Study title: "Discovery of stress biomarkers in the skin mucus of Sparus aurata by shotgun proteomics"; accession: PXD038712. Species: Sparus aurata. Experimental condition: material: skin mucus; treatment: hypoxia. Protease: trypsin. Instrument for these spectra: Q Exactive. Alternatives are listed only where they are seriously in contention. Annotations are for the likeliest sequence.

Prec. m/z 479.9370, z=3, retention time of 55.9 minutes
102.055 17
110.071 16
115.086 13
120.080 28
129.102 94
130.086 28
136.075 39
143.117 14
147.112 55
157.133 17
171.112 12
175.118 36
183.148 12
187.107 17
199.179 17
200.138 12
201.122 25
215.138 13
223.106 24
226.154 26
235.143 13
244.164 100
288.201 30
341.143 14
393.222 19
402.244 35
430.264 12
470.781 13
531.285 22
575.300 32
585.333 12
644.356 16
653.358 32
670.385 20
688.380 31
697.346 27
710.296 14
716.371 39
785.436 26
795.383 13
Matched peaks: y1 (147.112), y5 (575.300), y6 (688.380), y7 (785.436), y7(2+) (393.222), b6 (653.358), y1-H2O (129.102), y1-NH3 (130.086), a2 (157.133), internal PEN (341.143), Imm-E (102.055)
Top candidate: LAKPENPLEEAVK
How sure: strong
Close rivals: -
Mods: none
Share of listed intensity explained: 35%
Bonds covered: 4 of 12
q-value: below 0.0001